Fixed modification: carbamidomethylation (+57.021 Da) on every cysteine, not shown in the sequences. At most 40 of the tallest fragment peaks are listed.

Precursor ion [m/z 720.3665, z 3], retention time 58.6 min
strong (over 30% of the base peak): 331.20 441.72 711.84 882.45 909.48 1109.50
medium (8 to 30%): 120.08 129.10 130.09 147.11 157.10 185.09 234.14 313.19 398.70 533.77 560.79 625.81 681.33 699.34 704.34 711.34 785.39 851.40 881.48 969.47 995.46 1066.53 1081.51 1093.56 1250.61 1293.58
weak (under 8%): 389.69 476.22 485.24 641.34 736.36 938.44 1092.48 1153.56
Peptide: SRSPSPSPLPSPSPGSGPSAGPR
ID confidence: fairly high, 90%
Formula: C91H147N29O32
Bond coverage: 9 of 22
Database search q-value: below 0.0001
Source protein: SH3 and multiple ankyrin repeat domains protein 3 (Shank3, Q4ACU6)
Taxon: Mus musculus
Order not fixed by the main ion series: S1-S7, G15-S16, G17-R23
Peaks accounted for: 641.34 is y7 | 785.39 is y9 | 882.45 is y10 | 441.72 is y10²⁺ | 969.47 is y11 | 485.24 is y11²⁺ | 1066.53 is y12 | 533.77 is y12²⁺ | 1153.56 is y13 | 1250.61 is y14 | 625.81 is y14²⁺ | 699.34 is b7 | 398.70 is b8²⁺ | 909.48 is b9 | 1093.56 is b11 | 711.34 is y8-NH3 | 681.33 is b7-H2O | 389.69 is b8-H2O²⁺ | 881.48 is a9 | 157.10 is int(SP-CO) | 185.09 is int(SP)
Apparently also in the isolation window: FGDRVEFSGNPSK (2+), giving 147.11 is y1 | 234.14 is y2 | 331.20 is y3 | 476.22 is b4 | 704.34 is b6 | 736.36 is y7 | 851.40 is b7 | 938.44 is b8 | 995.46 is b9 | 1109.50 is b10 | 1293.58 is b12

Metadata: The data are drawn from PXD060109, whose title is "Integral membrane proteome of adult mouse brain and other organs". This sample is of Mus musculus origin. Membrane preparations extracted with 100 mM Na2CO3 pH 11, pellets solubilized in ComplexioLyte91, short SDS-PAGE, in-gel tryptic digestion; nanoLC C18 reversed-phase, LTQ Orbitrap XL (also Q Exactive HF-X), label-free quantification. Recorded for this sample: genotype: wild type; material: forebrain; extract: integral membrane fraction (carbonate-extracted); time: adult. Digestion enzyme: trypsin.